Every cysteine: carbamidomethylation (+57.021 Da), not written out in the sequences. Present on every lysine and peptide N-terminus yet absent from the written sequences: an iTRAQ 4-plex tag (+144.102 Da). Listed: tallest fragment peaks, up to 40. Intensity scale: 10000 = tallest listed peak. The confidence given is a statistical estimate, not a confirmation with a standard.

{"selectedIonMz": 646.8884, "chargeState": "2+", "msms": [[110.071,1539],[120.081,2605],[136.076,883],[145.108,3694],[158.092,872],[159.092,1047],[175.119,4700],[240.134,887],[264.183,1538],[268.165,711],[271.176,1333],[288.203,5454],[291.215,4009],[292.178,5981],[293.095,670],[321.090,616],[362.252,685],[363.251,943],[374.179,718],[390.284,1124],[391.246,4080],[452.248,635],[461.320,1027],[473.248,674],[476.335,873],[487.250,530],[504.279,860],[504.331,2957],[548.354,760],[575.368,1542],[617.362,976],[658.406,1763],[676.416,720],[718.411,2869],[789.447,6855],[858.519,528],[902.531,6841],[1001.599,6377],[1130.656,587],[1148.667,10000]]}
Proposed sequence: FVLATISEIR
Probability: 99%
Other possibilities: none found
Chemical formula: C57[13C]3H101N14[15N]O16
Error: +0.1 ppm
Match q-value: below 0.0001
Protein match: Dynein, axonemal, heavy chain 10 (Dnah10, D3YYQ8)
Location: 1227-1236
Species: Mus musculus
Neutral mass: 1291.762 Da
Peaks accounted for: y1 at 175.12 | y2 at 288.20 | y4 at 504.28 | y5 at 617.36 | y6 at 718.41 | y7 at 789.45 | y8 at 902.53 | y9 at 1001.60 | b1 at 292.18 | b2 at 391.25 | b3 at 504.33 | b4 at 575.37 | b5 at 676.42 | y1-NH3 at 158.09 | y2-NH3 at 271.18 | y4-NH3 at 487.25 | b5-H2O at 658.41 | b7-H2O at 858.52 | a1 at 264.18 | a2 at 363.25 | a3 at 476.34 | Imm-F at 120.08 | intact tag at 145.11

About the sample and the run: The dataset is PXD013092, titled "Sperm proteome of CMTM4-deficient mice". The sample originates from Mus musculus. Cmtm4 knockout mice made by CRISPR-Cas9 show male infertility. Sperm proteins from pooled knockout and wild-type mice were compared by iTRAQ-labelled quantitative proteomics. Sample conditions: material: sperm; itraq mix: Cmtm4 knockout and wild type. Digestion protease: trypsin. Recorded on Q Exactive.